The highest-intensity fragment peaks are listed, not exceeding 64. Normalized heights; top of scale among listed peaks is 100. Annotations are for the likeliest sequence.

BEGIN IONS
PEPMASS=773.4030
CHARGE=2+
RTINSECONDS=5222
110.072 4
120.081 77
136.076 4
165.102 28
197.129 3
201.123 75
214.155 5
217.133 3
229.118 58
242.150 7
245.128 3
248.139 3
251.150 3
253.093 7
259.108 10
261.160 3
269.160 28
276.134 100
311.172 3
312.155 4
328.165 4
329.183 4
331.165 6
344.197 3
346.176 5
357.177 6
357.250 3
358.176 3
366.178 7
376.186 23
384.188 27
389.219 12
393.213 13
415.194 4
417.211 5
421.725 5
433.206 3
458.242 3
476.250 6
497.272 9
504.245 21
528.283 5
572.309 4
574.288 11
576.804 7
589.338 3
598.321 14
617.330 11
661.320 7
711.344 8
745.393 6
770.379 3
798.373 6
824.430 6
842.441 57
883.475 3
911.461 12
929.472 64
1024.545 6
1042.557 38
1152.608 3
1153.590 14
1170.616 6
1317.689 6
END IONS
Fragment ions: 269.160 (y2), 384.188 (y3), 497.272 (y4), 598.321 (y5), 745.393 (y6), 842.441 (y7), 421.725 (y7++), 929.472 (y8), 1042.557 (y9), 1170.616 (y10), 1317.689 (y11), 229.118 (b2), 376.186 (b3), 504.245 (b4), 617.330 (b5), 251.150 (y2-H2O), 366.178 (y3-H2O), 824.430 (y7-H2O), 911.461 (y8-H2O), 1024.545 (y9-H2O), 1152.608 (y10-H2O), 1153.590 (y10-NH3), 576.804 (y10-H2O++), 358.176 (b3-H2O), 201.123 (a2), 476.250 (a4), 589.338 (a5), 214.155 (internal QL-CO), 217.133 (internal PF-CO), 242.150 (internal QL), 245.128 (internal PF), 248.139 (internal FQ-CO), 253.093 (internal DH), 261.160 (internal IF), 276.134 (internal FQ), 311.172 (internal QLS-H2O), 328.165 (internal PFT-H2O), 329.183 (internal QLS), 346.176 (internal PFT), 389.219 (internal IFQ), 433.206 (internal SPFT), 574.288 (internal PFTID), 711.344 (internal PFTIDH), 110.072 (imm H), 120.081 (imm F)
Candidates, best first:
  DIFQLSPFTIDHL - firm, 99%
PTMs: none
Formula: C73H108N16O21
Calculated monoisotopic mass: 1544.7875 Da
Error: +2.6 ppm
Share of listed intensity explained: 87%
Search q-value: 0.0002
Residues whose order the peaks leave open: D1-I2, H12-L13

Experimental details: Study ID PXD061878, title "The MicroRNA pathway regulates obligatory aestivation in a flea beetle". The biological source of the sample is Psylliodes chrysocephalus. Sample details: material: whole body, adult females (pool of 4). Proteins were subjected to digestion with trypsin. Run on Q Exactive, fragmented with HCD.